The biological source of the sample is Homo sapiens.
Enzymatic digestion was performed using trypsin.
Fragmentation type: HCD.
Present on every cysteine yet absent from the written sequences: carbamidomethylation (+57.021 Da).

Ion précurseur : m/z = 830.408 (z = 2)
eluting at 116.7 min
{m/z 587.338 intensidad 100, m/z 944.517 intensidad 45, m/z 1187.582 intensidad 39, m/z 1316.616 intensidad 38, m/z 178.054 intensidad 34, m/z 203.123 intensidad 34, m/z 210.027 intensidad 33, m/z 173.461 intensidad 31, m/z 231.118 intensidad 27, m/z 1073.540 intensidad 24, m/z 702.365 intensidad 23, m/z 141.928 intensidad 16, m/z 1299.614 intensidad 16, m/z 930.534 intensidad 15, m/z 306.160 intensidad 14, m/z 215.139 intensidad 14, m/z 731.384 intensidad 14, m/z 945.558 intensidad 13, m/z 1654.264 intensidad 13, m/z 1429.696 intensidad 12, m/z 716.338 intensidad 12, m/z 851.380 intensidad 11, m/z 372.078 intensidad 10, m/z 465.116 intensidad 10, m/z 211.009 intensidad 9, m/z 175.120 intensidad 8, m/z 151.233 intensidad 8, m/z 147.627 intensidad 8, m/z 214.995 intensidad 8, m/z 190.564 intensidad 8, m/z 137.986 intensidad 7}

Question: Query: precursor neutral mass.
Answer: By the relation M = (m/z − 1.00728) × 2, M is 1658.801 Da.

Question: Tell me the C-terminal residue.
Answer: Arginine, written R.

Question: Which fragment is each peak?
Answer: y1 (175.120) | y2 (306.160) | y5 (587.338) | y6 (702.365) | y9 (1073.540) | y10 (1187.582) | y11 (1316.616) | y12 (1429.696) | b2 (231.118) | b6 (716.338) | y11-NH3 (1299.614) | a2 (203.123)

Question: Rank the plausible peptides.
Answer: MVIENELEDPAIMR [99%]

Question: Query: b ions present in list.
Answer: b2 and b6.

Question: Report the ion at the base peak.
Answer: m/z 587.338, ion y5, the last 5 residues (PAIMR), charge 1+.

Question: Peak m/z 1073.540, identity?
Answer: Peak at m/z 1073.540, assigned y9: the last 9 residues (ELEDPAIMR), charge 1+.

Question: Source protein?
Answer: Protein PAT1 homolog 1 (PATL1, Q86TB9), residues 93 to 106.